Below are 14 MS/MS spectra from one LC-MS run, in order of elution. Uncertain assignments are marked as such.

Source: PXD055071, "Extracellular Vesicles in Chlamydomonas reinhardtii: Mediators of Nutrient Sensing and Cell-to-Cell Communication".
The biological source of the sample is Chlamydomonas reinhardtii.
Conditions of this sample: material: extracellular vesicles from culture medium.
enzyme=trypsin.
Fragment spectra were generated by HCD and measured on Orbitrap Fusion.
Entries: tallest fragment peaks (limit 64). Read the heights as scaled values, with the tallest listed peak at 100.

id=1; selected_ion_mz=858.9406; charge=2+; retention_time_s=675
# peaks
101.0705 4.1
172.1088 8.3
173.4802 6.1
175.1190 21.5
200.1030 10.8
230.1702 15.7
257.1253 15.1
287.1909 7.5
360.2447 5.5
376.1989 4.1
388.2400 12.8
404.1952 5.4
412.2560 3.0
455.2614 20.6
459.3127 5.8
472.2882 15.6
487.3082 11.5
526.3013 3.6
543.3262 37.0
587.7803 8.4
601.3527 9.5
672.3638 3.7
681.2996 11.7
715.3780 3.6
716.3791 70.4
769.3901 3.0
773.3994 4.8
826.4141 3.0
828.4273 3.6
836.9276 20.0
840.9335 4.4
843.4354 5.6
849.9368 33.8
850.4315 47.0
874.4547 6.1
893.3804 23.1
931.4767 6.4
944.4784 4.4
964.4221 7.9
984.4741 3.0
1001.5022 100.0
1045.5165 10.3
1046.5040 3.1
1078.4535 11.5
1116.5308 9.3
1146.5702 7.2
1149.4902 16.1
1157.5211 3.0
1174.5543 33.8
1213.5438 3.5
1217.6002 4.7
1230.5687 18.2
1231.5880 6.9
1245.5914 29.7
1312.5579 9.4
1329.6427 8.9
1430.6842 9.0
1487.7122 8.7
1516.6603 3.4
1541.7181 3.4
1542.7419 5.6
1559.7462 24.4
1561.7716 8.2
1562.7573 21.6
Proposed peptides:
1) [+229.1629]-GTVNDGTGNEAPSLR, probability 99%
Ion assignments: 175.1190: y1; 230.1702: whole tag; 287.1909: b1; 360.2447: a2; 388.2400: b2; 455.2614: y4-NH3; 459.3127: a3; 472.2882: y4; 487.3082: b3; 526.3013: y5-NH3; 543.3262: y5; 601.3527: b4; 672.3638: y6; 716.3791: b5; 769.3901: y7-NH3; 773.3994: b6; 826.4141: y8-NH3; 843.4354: y8; 849.9368: p-H2O++; 850.4315: p-NH3++; 874.4547: b7; 931.4767: b8; 944.4784: y9; 984.4741: y10-NH3; 1001.5022: y10; 1045.5165: b9; 1116.5308: y11; 1157.5211: b10-NH3; 1174.5543: b10; 1213.5438: y12-NH3; 1217.6002: a11; 1230.5687: y12; 1245.5914: b11; 1329.6427: y13; 1430.6842: y14

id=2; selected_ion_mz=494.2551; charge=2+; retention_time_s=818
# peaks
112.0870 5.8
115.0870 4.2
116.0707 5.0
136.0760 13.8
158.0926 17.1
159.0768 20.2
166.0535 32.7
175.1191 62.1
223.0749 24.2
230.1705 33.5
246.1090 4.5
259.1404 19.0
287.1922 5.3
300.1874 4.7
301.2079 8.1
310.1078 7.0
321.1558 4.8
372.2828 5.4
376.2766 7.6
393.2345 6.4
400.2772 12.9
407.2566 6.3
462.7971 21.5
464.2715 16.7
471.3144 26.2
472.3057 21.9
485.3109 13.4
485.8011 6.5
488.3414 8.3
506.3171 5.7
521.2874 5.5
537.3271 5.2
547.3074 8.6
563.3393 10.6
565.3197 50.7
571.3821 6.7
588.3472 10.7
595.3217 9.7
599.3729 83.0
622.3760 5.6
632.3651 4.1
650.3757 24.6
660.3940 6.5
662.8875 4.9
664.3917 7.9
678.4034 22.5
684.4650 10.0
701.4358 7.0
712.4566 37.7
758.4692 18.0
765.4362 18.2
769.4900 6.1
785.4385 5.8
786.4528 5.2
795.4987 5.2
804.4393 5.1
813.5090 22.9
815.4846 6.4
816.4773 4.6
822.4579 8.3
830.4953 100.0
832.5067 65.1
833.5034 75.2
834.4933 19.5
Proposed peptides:
1) [+229.1629]-AYTISGM[+15.9949], probability 99%
Ion assignments: 136.0760: immonium Y; 159.0768: y2-CH4SO; 166.0535: y1; 223.0749: y2; 230.1705: whole tag; 246.1090: y3-CH4SO; 301.2079: b1; 310.1078: y3; 464.2715: b2; 537.3271: a3; 547.3074: b3-H2O; 565.3197: b3; 660.3940: b4-H2O; 678.4034: b4; 765.4362: b5; 804.4393: b6-H2O; 822.4579: b6

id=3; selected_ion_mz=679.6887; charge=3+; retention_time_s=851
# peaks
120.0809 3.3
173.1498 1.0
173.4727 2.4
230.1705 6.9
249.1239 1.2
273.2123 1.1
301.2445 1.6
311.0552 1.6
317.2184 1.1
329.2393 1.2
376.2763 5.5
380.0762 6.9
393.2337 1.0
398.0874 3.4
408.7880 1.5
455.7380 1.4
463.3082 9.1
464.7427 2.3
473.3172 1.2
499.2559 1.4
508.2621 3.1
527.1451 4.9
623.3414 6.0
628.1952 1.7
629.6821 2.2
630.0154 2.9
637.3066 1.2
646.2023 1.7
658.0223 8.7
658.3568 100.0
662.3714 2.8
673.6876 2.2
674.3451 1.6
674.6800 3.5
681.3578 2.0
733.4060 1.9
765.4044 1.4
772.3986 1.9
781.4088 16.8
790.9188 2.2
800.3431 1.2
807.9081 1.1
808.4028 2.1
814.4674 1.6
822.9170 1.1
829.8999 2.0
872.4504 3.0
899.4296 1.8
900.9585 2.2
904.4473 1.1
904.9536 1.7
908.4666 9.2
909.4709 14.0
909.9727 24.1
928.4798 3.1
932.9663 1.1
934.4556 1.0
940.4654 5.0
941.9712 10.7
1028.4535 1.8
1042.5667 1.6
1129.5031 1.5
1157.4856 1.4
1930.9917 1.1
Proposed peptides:
1) [+229.1629]-YDEM[+31.9898]VEEM[+15.9949]K[+229.1629]K[+229.1629], probability 40%
2) anything else, probability 60%
Ion assignments: 230.1705: whole tag; 376.2763: y1; 393.2337: b1; 508.2621: b2; 637.3066: b3; 658.3568: p-CH4SO+++; 673.6876: p-H2O+++; 733.4060: y8-CH4SO++; 765.4044: y8++; 790.9188: y9-CH4SO++; 800.3431: b4; 822.9170: y9++; 1028.4535: b6; 1129.5031: a7; 1157.4856: b7

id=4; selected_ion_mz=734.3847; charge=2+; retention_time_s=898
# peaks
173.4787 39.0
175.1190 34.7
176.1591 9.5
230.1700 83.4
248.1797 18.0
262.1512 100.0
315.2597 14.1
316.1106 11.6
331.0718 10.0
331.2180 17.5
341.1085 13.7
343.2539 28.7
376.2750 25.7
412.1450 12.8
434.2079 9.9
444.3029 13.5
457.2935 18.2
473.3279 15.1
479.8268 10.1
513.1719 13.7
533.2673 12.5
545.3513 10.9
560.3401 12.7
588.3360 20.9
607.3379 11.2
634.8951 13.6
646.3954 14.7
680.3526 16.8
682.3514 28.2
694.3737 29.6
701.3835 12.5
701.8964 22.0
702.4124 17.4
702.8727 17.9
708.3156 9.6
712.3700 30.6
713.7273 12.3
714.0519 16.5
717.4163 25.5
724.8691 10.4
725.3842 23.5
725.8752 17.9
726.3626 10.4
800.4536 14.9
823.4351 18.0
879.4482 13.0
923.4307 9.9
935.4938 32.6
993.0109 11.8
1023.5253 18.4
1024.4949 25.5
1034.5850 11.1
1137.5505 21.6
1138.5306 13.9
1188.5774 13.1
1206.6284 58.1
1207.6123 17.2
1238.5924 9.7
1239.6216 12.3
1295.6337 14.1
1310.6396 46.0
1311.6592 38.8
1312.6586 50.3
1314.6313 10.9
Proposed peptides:
1) [+229.1629]-TLTTAW[+31.9898]VGDSR, probability 90%
Ion assignments: 175.1190: y1; 230.1700: whole tag; 262.1512: y2; 331.2180: b1; 434.2079: y4; 444.3029: b2; 533.2673: y5; 545.3513: b3; 646.3954: b4; 725.3842: p-H2O++; 725.8752: p-NH3++; 923.4307: y8; 935.4938: b6; 1034.5850: b7; 1137.5505: y10; 1206.6284: b9

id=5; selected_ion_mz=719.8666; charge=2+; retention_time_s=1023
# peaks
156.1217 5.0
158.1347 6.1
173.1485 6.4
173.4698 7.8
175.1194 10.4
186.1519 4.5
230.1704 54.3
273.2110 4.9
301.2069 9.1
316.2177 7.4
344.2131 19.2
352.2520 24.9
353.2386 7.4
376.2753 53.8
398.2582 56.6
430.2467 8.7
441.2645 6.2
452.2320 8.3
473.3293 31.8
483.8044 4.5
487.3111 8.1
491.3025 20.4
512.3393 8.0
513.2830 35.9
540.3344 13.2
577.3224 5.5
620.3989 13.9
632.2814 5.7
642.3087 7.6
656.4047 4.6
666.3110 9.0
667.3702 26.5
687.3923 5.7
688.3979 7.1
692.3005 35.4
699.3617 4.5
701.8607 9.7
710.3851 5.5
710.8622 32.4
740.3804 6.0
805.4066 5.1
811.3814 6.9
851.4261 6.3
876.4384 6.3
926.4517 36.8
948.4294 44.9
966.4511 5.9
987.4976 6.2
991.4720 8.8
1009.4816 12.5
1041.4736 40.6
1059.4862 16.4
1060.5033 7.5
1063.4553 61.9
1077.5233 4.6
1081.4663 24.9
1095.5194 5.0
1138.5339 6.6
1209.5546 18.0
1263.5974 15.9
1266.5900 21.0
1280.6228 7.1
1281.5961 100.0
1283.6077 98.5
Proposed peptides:
1) [+229.1629]-AEFYADDK[+229.1629] with a sodium ion in place of a proton (+21.982 Da); the site is not settled, probability 90%
Ion assignments: 230.1704: whole tag; 273.2110: a1; 301.2069: b1; 376.2753: y1; 430.2467: b2; 513.2830: y2; 577.3224: b3; 699.3617: y4; 710.8622: p-H2O++; 740.3804: b4; 926.4517: b6; 991.4720: y6-H2O; 1009.4816: y6; 1063.4553: b7; 1138.5339: y7

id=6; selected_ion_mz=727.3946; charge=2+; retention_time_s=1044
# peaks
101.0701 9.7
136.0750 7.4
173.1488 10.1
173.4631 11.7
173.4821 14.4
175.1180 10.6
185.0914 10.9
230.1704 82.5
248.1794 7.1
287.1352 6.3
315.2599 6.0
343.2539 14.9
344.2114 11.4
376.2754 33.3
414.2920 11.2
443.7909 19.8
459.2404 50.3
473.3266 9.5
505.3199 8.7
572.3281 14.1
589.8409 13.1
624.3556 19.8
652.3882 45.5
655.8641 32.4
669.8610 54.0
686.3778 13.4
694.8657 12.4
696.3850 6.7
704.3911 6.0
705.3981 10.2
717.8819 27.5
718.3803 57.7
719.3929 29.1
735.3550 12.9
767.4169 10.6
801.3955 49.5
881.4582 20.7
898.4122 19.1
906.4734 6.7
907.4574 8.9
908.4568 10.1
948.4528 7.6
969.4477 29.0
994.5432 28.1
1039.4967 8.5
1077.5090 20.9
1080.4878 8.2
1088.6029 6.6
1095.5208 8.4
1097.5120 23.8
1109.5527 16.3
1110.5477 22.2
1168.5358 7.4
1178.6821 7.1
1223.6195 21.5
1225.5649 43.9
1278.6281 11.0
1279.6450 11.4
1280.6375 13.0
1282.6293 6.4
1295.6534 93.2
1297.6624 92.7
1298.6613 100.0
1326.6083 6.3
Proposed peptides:
1) [+229.1629]-NDINDFEK[+229.1629] isolated at M+1, probability 99%
Ion assignments: 230.1704: whole tag; 344.2114: b1; 376.2754: y1; 459.2404: b2; 505.3199: y2; 572.3281: b3; 652.3882: y3; 717.8819: p-H2O++; 718.3803: p-NH3++; 767.4169: y4; 801.3955: b5; 881.4582: y5; 948.4528: b6; 994.5432: y6; 1077.5090: b7

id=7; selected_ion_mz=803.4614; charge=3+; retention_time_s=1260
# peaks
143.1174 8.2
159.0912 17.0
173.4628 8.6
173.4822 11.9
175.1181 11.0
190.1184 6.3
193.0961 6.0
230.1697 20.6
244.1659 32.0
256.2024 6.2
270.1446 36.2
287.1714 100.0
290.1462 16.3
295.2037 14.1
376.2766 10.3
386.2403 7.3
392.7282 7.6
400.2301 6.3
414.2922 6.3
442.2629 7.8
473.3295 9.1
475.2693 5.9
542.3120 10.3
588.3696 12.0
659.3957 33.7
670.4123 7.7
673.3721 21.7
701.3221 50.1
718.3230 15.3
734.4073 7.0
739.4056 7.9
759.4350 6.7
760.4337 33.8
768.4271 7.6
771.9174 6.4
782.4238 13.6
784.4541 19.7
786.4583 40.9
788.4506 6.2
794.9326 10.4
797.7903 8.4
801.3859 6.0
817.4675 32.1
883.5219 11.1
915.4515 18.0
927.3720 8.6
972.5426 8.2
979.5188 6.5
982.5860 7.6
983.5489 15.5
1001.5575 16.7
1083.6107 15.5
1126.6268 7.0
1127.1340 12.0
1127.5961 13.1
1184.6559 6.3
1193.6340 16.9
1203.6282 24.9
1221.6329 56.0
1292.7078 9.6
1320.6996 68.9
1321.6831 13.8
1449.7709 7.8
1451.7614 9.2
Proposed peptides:
1) [+229.1629]-AIAANNVVLETPPNAD[+57.0215]K[+229.1629]R, probability 35%
2) anything else, probability 65%
Ion assignments: 175.1181: y1; 230.1697: whole tag; 414.2922: b2; 542.3120: y7++; 670.4123: b5; 784.4541: b6; 797.7903: p-NH3+++; 883.5219: b7; 982.5860: b8; 1083.6107: y7; 1184.6559: y8

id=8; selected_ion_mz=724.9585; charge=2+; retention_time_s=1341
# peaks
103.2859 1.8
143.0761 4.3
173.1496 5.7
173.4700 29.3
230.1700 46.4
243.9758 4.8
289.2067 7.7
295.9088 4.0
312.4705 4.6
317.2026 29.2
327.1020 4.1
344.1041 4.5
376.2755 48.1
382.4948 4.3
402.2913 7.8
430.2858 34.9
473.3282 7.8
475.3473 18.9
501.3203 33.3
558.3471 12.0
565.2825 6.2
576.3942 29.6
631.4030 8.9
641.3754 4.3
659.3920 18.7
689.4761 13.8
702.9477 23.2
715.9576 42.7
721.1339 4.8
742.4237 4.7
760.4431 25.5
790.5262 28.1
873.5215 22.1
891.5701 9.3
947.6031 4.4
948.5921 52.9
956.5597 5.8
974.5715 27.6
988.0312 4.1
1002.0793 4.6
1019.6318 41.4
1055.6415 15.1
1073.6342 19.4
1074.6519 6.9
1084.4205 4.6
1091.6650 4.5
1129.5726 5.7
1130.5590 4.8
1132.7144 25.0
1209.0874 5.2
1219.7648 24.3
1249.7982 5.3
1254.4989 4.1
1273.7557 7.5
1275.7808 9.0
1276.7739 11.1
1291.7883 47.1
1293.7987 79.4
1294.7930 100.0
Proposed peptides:
1) [+229.1629]-SLAGTTLTVK[+229.1629], probability 99%
Ion assignments: 230.1700: whole tag; 289.2067: a1; 317.2026: b1; 376.2755: y1; 402.2913: a2; 430.2858: b2; 473.3282: a3; 475.3473: y2; 501.3203: b3; 558.3471: b4; 576.3942: y3; 641.3754: b5-H2O; 659.3920: b5; 689.4761: y4; 715.9576: p-H2O++; 742.4237: b6-H2O; 760.4431: b6; 790.5262: y5; 873.5215: b7; 891.5701: y6; 948.5921: y7; 956.5597: b8-H2O; 974.5715: b8; 1019.6318: y8; 1055.6415: b9-H2O; 1073.6342: b9; 1132.7144: y9

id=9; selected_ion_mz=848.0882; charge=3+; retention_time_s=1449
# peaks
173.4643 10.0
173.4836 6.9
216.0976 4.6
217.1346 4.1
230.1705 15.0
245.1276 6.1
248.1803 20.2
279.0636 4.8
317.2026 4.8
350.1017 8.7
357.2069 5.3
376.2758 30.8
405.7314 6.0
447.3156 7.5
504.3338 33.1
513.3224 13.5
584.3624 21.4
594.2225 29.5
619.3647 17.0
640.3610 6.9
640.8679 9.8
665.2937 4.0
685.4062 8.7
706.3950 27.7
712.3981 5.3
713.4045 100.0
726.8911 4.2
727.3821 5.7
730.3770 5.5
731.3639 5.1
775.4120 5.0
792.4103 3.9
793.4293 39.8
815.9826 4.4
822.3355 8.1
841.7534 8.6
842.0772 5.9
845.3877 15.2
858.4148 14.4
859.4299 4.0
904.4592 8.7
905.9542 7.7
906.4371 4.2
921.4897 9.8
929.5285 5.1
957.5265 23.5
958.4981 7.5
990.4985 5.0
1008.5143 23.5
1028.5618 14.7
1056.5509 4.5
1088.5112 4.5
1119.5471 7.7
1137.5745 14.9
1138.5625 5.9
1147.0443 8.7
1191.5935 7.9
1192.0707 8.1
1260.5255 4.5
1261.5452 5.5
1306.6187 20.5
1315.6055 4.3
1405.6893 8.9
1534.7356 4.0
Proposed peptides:
1) [+229.1629]-SPVAEPFAM[+31.9898]DVESQSSDGAK[+229.1629], probability 90%
Ion assignments: 216.0976: int SQ; 217.1346: int PF-CO; 230.1705: whole tag; 245.1276: int PF; 279.0636: int M[+31.9898]D; 317.2026: b1; 350.1017: int AM[+31.9898]D; 376.2758: y1; 447.3156: y2; 504.3338: y3; 513.3224: b3; 584.3624: b4; 594.2225: int PFAM[+31.9898]D; 619.3647: y4; 685.4062: a5; 706.3950: y5; 713.4045: b5; 775.4120: y6-H2O; 793.4293: y6; 842.0772: p-H2O+++; 904.4592: y7-NH3; 921.4897: y7; 929.5285: a7; 957.5265: b7; 990.4985: y8-H2O; 1008.5143: y8; 1028.5618: b8; 1119.5471: y9-H2O; 1137.5745: y9; 1191.5935: b9; 1306.6187: b10; 1405.6893: b11; 1534.7356: b12

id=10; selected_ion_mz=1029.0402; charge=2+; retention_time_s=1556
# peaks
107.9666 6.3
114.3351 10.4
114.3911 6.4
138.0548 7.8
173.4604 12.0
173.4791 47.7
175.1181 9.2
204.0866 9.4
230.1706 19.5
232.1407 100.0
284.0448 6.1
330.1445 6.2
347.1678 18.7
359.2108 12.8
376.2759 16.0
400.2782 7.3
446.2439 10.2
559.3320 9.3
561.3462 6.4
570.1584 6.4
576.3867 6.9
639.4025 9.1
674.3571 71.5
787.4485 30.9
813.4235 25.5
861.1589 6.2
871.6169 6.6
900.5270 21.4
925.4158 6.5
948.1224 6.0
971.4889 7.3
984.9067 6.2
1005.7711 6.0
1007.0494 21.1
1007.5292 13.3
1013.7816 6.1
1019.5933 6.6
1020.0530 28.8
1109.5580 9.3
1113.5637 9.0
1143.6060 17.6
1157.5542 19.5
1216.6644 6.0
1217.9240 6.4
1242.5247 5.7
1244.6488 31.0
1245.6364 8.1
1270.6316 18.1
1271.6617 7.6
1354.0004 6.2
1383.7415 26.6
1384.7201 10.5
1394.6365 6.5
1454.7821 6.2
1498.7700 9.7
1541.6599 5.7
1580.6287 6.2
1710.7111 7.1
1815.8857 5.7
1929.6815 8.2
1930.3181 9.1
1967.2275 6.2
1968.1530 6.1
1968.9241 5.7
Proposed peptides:
1) [+229.1629]-ESLDILEGGTPGAVAAN[+0.9840]GR, probability 99%
Ion assignments: 175.1181: y1; 230.1706: whole tag; 232.1407: y2; 330.1445: y3-NH3; 347.1678: y3; 359.2108: b1; 446.2439: b2; 559.3320: b3; 674.3571: b4; 787.4485: b5; 813.4235: y9; 900.5270: b6; 971.4889: y11; 1020.0530: p-H2O++; 1143.6060: b9; 1157.5542: y13; 1216.6644: a10; 1244.6488: b10; 1270.6316: y14; 1383.7415: y15; 1498.7700: y16

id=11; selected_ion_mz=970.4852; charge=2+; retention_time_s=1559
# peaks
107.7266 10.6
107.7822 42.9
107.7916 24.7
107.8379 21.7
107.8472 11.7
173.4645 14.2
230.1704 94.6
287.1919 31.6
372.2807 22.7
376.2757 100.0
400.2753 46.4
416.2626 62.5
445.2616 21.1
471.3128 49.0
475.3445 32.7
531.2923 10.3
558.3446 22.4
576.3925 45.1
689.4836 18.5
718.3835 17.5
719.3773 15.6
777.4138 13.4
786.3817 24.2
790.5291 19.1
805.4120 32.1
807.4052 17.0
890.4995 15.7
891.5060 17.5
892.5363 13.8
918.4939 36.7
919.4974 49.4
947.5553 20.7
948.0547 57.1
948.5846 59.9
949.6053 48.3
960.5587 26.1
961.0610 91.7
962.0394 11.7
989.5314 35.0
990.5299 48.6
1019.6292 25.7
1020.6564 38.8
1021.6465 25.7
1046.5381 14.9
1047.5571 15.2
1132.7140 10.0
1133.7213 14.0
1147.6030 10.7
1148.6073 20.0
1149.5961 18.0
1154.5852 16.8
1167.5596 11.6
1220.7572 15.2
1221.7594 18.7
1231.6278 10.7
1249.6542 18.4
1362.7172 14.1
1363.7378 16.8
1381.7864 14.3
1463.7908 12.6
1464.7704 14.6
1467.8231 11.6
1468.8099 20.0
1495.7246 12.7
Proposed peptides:
1) [+229.1629]-SQPEDYAFIEN[+0.9840]ALGR, probability 65%
2) anything else, probability 35%
Ion assignments: 230.1704: whole tag; 416.2626: y4; 445.2616: b2; 531.2923: y5; 786.3817: b5; 1154.5852: y10; 1167.5596: b8; 1495.7246: y13

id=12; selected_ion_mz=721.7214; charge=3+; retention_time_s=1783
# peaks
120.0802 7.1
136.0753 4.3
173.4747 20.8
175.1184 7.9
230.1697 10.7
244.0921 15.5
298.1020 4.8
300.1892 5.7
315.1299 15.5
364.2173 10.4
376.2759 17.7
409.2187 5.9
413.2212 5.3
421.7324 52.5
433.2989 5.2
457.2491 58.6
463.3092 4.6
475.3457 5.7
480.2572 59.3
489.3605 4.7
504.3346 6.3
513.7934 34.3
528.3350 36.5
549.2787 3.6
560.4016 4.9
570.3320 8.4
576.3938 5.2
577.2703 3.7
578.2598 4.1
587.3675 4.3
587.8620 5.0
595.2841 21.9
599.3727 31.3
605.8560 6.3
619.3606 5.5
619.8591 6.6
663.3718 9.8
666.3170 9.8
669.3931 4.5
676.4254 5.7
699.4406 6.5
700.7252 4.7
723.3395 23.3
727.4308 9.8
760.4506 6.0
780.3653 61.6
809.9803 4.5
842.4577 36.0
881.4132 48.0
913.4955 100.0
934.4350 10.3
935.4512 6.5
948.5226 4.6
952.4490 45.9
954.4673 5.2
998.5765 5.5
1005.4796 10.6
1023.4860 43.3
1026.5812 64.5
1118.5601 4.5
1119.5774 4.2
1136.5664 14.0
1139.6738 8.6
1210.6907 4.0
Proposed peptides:
1) [+229.1629]-NLAAQDALLAATGGAN[+0.9840]ASFR isolated at M+1, probability 90%
Ion assignments: 120.0802: immonium F; 175.1184: y1; 230.1697: whole tag; 244.0921: int QD; 315.1299: int AQD; 409.2187: y3; 480.2572: y4; 528.3350: b3; 577.2703: y5-H2O; 578.2598: y5-NH3; 595.2841: y5; 599.3727: b4; 666.3170: y6; 699.4406: a5; 723.3395: y7; 727.4308: b5; 780.3653: y8; 842.4577: b6; 881.4132: y9; 913.4955: b7; 934.4350: y10-H2O; 952.4490: y10; 1005.4796: y11-H2O; 1023.4860: y11; 1026.5812: b8; 1118.5601: y12-H2O; 1136.5664: y12; 1139.6738: b9; 1210.6907: b10

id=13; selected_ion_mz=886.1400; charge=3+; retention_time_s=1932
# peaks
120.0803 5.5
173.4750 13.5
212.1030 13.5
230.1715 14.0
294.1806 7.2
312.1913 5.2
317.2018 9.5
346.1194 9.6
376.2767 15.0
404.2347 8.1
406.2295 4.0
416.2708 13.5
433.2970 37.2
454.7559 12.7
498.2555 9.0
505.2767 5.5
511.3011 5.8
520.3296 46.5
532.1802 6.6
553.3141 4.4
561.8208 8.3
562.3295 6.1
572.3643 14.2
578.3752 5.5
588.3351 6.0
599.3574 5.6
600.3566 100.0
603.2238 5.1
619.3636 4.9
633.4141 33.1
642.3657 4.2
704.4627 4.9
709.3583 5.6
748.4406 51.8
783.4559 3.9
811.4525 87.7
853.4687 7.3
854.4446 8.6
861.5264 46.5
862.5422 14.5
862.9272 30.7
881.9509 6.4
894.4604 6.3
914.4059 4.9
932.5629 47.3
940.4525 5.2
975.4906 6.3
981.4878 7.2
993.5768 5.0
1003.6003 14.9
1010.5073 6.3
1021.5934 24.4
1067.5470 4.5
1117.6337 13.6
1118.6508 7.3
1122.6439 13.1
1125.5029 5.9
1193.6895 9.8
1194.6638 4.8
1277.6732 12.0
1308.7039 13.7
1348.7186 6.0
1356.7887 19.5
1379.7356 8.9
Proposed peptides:
1) [+229.1629]-SSPVPNPLTADAC[+57.0215]NAALDLSGK[+229.1629], probability 99%
Ion assignments: 212.1030: int PN; 230.1715: whole tag; 294.1806: int PVP; 312.1913: int PLT; 317.2018: b1; 346.1194: int AC[+57.0215]N; 376.2767: y1; 404.2347: b2; 416.2708: y2-NH3; 433.2970: y2; 498.2555: int PLTAD; 505.2767: int PVPNP; 520.3296: y3; 572.3643: a4; 600.3566: b4; 633.4141: y4; 748.4406: y5; 783.4559: a6; 811.4525: b6; 861.5264: y6; 932.5629: y7; 1003.6003: y8; 1021.5934: b8; 1117.6337: y9; 1122.6439: b9; 1277.6732: y10; 1308.7039: b11; 1348.7186: y11; 1379.7356: b12

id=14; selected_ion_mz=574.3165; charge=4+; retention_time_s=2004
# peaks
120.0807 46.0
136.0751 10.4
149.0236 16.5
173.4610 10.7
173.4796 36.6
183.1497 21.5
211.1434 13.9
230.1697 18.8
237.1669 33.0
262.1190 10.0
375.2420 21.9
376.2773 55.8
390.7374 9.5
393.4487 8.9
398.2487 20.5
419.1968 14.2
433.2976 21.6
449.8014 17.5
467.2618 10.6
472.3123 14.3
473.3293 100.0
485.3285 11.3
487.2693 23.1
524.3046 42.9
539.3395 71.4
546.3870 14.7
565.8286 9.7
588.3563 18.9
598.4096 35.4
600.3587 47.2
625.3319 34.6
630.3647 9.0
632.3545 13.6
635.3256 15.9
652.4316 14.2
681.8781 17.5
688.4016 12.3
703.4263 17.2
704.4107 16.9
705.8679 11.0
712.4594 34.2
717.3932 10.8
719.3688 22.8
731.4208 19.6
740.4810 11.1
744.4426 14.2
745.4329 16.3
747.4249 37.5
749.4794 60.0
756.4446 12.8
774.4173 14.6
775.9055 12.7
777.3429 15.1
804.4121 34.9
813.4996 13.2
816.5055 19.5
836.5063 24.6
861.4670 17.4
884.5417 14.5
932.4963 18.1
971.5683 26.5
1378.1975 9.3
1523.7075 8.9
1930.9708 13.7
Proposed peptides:
1) [+229.1629]-QELFNALSDPALGVDPK[+229.1629] with a sodium ion in place of a proton (+21.982 Da); the site is not settled, probability 90%
Ion assignments: 120.0807: immonium F; 230.1697: whole tag; 237.1669: y2++; 376.2773: y1; 473.3293: y2; 487.2693: b2; 588.3563: y3; 600.3587: b3; 625.3319: y10++; 681.8781: y11++; 717.3932: y12++; 744.4426: y5; 747.4249: b4; 774.4173: y13++; 861.4670: b5; 932.4963: b6